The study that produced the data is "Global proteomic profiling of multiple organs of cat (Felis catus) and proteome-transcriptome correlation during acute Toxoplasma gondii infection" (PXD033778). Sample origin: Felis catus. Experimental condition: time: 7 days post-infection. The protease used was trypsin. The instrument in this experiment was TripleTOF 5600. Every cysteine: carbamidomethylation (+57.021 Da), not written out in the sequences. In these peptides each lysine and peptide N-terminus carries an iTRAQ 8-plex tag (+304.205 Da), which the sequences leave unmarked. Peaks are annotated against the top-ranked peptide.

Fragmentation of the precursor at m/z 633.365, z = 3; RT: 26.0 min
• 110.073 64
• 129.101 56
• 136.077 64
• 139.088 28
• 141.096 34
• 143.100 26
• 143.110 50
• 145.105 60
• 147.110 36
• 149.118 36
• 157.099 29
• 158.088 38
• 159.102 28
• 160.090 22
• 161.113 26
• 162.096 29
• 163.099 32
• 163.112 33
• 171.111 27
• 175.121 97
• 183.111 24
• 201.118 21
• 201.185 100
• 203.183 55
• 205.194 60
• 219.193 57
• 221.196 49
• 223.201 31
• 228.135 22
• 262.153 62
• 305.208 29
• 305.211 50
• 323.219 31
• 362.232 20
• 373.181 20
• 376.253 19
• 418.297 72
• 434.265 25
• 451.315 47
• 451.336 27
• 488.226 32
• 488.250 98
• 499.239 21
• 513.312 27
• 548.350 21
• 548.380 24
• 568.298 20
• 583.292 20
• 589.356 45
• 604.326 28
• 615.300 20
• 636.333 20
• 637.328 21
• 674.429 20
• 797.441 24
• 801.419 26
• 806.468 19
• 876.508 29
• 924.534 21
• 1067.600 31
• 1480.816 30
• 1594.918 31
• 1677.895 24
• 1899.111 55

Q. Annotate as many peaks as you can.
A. 175.12 is y1, 262.15 is y2, 373.18 is y3-H2O, 418.30 is b1, 488.25 is y4, 589.36 is b3, 1067.60 is y6, 1480.82 is y10

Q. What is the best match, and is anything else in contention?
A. {"LGNIEFKPESR": "99%"}

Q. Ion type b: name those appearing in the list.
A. b1 and b3.

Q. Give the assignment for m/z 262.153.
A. That peak, m/z 262.153, is y2: the last 2 residues (SR), charge 1+.

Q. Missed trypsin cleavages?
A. It has none.

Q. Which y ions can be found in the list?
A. y1, y2, y4, y6 and y10.